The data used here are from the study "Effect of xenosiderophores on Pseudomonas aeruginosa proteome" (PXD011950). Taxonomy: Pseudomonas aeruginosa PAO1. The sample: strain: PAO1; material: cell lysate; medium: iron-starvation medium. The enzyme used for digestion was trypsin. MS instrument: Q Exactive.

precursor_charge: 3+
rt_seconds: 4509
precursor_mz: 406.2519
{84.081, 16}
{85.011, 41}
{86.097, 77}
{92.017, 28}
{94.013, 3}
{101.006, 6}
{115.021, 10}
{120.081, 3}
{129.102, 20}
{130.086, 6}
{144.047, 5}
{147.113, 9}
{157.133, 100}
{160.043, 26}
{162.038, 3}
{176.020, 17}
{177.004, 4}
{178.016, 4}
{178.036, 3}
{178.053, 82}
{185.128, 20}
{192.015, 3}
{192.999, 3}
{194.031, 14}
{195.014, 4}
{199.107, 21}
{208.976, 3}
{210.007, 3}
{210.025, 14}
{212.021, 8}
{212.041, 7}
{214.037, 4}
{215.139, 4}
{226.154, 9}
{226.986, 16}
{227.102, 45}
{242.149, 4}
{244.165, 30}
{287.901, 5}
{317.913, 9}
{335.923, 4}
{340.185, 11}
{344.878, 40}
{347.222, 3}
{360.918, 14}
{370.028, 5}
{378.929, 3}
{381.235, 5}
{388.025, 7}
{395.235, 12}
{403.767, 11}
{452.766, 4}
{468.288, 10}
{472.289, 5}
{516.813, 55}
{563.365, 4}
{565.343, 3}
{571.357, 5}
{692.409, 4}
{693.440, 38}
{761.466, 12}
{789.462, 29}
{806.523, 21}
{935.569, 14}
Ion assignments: 147.113 y1; 244.165 y2; 693.440 y6; 347.222 y6++; 806.523 y7; 403.767 y7++; 935.569 y8; 468.288 y8++; 516.813 y9++; 344.878 y9+++; 185.128 b2; 129.102 y1-H2O; 130.086 y1-NH3; 226.154 y2-H2O; 157.133 a2; 340.185 internal IPE; 84.081 imm. K-NH3; 86.097 imm. L/I
Peptide: AIPELPRPVPK
Chance of being right: 99%
Modified residues: none
Formula: C57H97N15O14
Theoretical neutral mass: 1215.7339 Da
Backbone bonds with an ion: 6 of 10
From protein: NAD-specific glutamate dehydrogenase (gdhB, Q9HZE0)
Residues: 783-793
Observed mass: 1215.734 Da